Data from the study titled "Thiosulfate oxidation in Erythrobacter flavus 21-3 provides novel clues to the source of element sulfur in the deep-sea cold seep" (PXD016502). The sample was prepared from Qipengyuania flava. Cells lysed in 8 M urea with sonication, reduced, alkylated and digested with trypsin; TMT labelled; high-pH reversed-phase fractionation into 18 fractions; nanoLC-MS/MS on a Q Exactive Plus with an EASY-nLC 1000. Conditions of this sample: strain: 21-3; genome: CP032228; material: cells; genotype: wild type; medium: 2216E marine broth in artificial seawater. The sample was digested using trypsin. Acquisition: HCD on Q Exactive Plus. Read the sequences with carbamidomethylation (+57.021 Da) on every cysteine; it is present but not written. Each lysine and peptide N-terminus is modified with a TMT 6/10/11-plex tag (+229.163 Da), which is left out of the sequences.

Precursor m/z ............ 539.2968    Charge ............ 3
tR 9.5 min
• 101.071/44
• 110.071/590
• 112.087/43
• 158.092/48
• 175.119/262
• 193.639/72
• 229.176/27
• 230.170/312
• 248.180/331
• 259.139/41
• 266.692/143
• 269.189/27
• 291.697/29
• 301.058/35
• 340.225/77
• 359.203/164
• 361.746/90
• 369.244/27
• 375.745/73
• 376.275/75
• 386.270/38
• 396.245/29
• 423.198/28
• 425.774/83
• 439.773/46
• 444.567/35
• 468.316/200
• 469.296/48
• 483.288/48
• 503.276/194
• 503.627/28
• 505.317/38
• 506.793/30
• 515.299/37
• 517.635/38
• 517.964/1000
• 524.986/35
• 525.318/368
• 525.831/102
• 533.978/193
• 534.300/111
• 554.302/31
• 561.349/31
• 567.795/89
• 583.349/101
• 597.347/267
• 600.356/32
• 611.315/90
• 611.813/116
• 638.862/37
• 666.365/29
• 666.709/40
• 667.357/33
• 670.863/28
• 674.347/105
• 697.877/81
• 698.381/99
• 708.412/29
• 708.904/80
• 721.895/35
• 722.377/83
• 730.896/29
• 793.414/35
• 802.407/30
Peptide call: RVPPAQSIDM(+15.99)TR
Conf.: 0.99
Modifications: oxidation on M10 | Calculated monoisotopic mass: 1614.8715 Da | Backbone bonds with an ion: 9 of 11 | Stretches of unproven order: V2-P3, I8-D9
Assignments: imm. Q 101.071; imm. R-17 112.087; y1-17 158.092; y1 175.119; b1^2+ 193.639; whole tag 230.170; y2-17 259.139; b3^2+ 291.697; b4^2+ 340.225; y3-64 359.203; b5^2+ 375.745; b1 386.270; y3 423.198; b6^2+ 439.773; b2-17 468.316; b7^2+ 483.288; precursor-64^3+ 517.964; b9^2+ 597.347; b10^2+ 670.863; y6-64 674.347; y7-64 802.407